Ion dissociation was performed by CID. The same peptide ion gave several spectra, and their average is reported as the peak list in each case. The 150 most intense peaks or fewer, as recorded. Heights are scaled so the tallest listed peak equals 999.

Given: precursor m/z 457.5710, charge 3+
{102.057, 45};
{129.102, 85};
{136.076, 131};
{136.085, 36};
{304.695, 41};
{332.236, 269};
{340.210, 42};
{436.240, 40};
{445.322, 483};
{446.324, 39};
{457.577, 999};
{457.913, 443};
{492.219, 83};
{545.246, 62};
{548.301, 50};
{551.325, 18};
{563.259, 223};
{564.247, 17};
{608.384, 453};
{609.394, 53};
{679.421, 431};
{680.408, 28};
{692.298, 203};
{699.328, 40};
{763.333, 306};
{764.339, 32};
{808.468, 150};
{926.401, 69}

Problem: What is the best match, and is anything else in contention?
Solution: M(+15.99)KDTAEAYLGKK, 99%

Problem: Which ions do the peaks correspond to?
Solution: 332.24 = y3, 445.32 = y4, 608.38 = y5, 304.70 = y5^2+, 679.42 = y6, 340.21 = y6^2+, 808.47 = y7, 548.30 = y10^2+, 492.22 = b4, 563.26 = b5, 692.30 = b6, 763.33 = b7, 926.40 = b8, 129.10 = y1-18, 545.25 = b5-18, 436.24 = p-64^3+, 457.58 = p^3+, 102.06 = immonium E, 136.08 = immonium Y, 446.32 = y4 isotope, 457.91 = p^3+ isotope, 609.39 = y5 isotope, 764.34 = b7 isotope

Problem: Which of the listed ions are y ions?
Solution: y3, y4, y5, y6, y7 and y10.

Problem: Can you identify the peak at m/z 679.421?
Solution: m/z 679.421: y6, the last 6 residues (AYLGKK), charge 1+.

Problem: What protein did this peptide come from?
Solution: Luminal-binding protein 2 (BIPE2, P24067), residues 157 to 168 (not unique: other genes encoding it, 1).

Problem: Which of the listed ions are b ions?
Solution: b4, b5, b6, b7 and b8.